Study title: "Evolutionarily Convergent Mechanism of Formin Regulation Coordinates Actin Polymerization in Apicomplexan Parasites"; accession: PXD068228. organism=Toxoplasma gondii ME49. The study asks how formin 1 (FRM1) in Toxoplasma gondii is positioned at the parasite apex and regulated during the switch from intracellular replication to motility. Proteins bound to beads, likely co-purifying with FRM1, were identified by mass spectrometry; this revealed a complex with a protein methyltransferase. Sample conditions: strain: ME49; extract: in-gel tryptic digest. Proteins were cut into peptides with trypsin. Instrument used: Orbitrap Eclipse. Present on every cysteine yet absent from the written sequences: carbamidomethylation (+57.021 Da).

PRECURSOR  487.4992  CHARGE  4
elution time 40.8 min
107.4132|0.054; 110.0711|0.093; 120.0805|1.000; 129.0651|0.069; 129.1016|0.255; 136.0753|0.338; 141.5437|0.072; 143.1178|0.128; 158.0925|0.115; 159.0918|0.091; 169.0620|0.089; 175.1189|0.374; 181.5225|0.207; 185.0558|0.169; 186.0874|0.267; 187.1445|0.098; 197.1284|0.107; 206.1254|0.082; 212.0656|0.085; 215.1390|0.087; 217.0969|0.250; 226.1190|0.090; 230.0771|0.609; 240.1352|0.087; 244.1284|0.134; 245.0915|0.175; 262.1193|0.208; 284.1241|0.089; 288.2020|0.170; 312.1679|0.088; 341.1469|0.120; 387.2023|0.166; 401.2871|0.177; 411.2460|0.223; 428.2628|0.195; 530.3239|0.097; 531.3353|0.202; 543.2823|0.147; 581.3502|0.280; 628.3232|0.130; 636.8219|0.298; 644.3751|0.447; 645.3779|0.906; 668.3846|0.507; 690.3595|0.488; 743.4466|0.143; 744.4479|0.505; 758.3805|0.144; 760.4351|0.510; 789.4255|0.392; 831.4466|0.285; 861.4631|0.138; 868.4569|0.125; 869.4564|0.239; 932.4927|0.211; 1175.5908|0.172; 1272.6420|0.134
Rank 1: FNAVDKPNETYSGIHVR [high, 99%]
Mods: none; Formula: C86H131N25O27; Matched intensity: 36%; Bond coverage: 10 of 16; Measured neutral mass: 1945.968 Da; Residues the ladder does not order: F1-N2, A3-V4, D5-K6, N8-E9, G13-I14, H15-V16
Assignments:
imm F	120.0805
y6	668.3846
y1	175.1189
imm Y	136.0753
y11^2	636.8219
y7	831.4466
y5	581.3502
y3	411.2460
y8	932.4927
b2	262.1193
b2-NH3	245.0915
y10	1175.5908
y13^2	758.3805
y11	1272.6420
internal PNE	341.1469
y1-NH3	158.0925
imm H	110.0711
y3^2	206.1254